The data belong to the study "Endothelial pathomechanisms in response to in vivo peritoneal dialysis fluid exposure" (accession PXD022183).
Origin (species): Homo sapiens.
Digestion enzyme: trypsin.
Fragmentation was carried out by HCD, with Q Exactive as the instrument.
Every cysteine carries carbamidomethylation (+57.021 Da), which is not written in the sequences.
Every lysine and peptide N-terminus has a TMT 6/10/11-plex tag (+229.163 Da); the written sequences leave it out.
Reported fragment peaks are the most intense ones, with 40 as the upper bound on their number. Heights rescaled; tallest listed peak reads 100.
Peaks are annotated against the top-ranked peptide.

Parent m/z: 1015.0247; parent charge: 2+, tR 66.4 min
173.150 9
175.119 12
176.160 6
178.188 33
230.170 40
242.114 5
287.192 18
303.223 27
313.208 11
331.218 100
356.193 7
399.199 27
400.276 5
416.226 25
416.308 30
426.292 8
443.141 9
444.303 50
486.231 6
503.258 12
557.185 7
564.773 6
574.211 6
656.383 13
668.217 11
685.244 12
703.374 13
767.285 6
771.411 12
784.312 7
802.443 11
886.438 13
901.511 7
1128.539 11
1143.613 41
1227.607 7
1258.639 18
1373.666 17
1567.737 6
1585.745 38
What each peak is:
175.12 → y1+
230.17 → whole tag
242.11 → int. SPG
303.22 → a1+
331.22 → b1+
399.20 → y4-NH3+
416.23 → y4+
416.31 → a2+
426.29 → b2-H2O+
443.14 → int. PDDD
444.30 → b2+
486.23 → y5-NH3+
503.26 → y5+
557.19 → int. PDDDN
656.38 → b4+
685.24 → int. PDDDNQ
703.37 → y7+
771.41 → b5+
802.44 → y8+
886.44 → b6+
901.51 → y9+
1128.54 → b8+
1143.61 → y11+
1227.61 → b9+
1258.64 → y12+
1373.67 → y13+
1567.74 → y15-H2O+
1585.75 → y15+
What it could be:
1. TIPDDDNQVVSLSPGSR, almost certain, 99%
PTMs: only the fixed ones; Chemical formula: C82[13C]4H142N23[15N]O32; Theoretical neutral mass: 2028.0327 Da; Mass error: +1.1 ppm; Cleavages seen: 11 of 16; Protein match: Laminin subunit beta-1 (LAMB1, P07942); Position in protein: 646-662; Organism: Homo sapiens; Residues the ladder does not order: P3-D4, N7-Q8, S11-L12, P14-S16